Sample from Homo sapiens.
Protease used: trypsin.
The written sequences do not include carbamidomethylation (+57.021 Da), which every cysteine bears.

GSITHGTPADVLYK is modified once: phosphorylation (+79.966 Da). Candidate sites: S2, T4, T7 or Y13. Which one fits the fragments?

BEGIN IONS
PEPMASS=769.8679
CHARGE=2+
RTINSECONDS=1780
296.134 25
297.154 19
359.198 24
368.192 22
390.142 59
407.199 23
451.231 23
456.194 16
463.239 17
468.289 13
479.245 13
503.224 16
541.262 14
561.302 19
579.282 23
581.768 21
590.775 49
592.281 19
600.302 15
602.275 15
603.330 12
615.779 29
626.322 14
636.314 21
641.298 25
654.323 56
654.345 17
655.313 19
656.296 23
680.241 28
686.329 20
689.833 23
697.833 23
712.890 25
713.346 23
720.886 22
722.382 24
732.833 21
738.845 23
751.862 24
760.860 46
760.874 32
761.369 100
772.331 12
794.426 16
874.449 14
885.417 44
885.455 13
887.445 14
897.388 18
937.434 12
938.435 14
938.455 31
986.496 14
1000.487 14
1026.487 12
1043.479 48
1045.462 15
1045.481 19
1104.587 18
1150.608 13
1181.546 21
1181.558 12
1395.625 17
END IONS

site: Y13 | peptide: GSITHGTPADVLY(+79.97)K. The assignment to Y13 agrees with y2 at 390.142, b7 at 654.323 and y7 at 885.417, while the assignment to T7 does not. Localization to Y13 is in line with y2 at 390.142, y10²⁺ at 590.775 and b7 at 654.323; localization to T4 is not. With the modification on Y13 there is a fit to y2 at 390.142, y10²⁺ at 590.775 and b7 at 654.323; with it on S2 there is not.

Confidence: very strong, 99%
Fragment annotation: 390.142 -> y2 | 503.224 -> y3 | 885.417 -> y7 | 1043.479 -> y9 | 590.775 -> y10²⁺ | 641.298 -> y11²⁺ | 697.833 -> y12²⁺ | 359.198 -> b4 | 654.323 -> b7 | 937.434 -> b10 | 581.768 -> y10-H2O²⁺ | 732.833 -> y13-NH3²⁺ | 636.314 -> b7-H2O | 626.322 -> a7 | 720.886 -> p-H3PO4²⁺ | 760.860 -> p-H2O²⁺ | 296.134 -> int THG